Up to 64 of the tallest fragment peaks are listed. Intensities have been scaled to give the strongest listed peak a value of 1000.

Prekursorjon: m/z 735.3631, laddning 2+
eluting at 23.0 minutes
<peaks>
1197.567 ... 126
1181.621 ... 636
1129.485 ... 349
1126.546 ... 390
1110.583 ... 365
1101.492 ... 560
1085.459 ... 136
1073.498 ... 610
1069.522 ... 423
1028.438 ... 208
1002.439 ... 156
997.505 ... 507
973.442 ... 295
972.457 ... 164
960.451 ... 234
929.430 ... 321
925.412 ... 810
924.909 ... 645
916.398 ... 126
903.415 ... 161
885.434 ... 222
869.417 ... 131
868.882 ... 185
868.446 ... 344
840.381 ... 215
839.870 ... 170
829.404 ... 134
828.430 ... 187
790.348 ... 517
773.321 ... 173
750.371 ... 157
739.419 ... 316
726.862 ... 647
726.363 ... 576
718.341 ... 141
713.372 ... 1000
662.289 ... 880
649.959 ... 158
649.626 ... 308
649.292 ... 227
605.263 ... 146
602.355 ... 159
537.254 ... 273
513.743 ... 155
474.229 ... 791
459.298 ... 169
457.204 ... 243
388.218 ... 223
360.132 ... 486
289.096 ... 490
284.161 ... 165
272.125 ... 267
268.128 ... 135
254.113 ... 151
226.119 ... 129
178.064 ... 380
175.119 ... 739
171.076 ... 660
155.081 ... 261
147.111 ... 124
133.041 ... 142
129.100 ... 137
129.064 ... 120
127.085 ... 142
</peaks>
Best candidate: C[+57.0215]QALEEHNLSLR, 0.99
PTMs: carbamidomethylation on C1
Error: +1.6 ppm
Intensity explained: 26%
Bond coverage: 7 of 11
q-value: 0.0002
Protein's organism: Bos taurus
Measured neutral mass: 1468.712 Da
Annotated peaks:
y1: 175.119
y5: 602.355
y6: 739.419
y7: 868.446
y8: 997.505
y9: 1110.583
y10: 1181.621
b2: 289.096
b3: 360.132
a1: 133.041
precursor-H2O++: 726.363
precursor-H2O++ isotope: 726.862

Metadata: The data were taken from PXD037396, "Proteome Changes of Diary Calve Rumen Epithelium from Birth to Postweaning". The sample originates from Bos taurus. Sample details: strain: Holstein; material: rumen epithelium. Digestion protease: trypsin. Instrument: Q Exactive HF, HCD.